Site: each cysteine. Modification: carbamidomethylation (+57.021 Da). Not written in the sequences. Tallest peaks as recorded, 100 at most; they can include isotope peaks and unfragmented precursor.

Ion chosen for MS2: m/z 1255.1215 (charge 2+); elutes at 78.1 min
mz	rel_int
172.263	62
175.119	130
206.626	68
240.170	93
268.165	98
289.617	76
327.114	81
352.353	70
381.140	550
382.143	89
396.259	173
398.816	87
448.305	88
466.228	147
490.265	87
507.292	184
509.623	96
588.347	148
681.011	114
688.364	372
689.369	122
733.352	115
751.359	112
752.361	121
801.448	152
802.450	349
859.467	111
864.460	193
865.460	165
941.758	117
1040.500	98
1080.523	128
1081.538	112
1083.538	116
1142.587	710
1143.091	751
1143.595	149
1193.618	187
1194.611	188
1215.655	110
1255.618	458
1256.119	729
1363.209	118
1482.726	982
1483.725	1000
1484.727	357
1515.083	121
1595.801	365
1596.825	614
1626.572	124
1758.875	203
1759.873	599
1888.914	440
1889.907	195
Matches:
  [Gln->pyro-Glu]-QDPGLKEYLGTMLTDFEQTLAR - 0.90
PTMs: cyclisation to pyroglutamate on the N-terminus | Elemental formula: C111H173N27O37S | Share of listed intensity explained: 43% | Backbone bonds with an ion: 9 of 21 | From protein: Dipeptide transport system permease protein DppC (COPRO5265_0638, B5Y896) | Location: 94-115 | Organism: Coprothermobacter proteolyticus | Observed mass: 2508.228 Da
Peak annotations:
mz,ion
175.119,y1
268.165,PGL internal
381.140,b4
382.143,b4 M+1
396.259,PGLK internal
588.347,y5
688.364,PGLKEY internal
689.369,PGLKEY internal M+1
733.352,b7-H2O
751.359,b7
864.460,y7
865.460,y7 M+1
1080.523,y9
1193.618,y10
1194.611,y10 M+1
1482.726,y13
1483.725,y13 M+1
1484.727,y13 M+2
1595.801,y14
1758.875,y15

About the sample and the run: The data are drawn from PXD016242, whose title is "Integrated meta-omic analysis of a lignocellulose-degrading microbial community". Recorded for this sample: organism: SEM1b microbial consortium (Ruminiclostridium thermocellum, Coprothermobacter proteolyticus, Methanothermobacter thermautotrophicus and others); material: cells from culture; medium: spruce cellulose medium; time: 13 h. Cleavage enzyme: trypsin. Spectra were acquired by HCD fragmentation; the instrument was Q Exactive.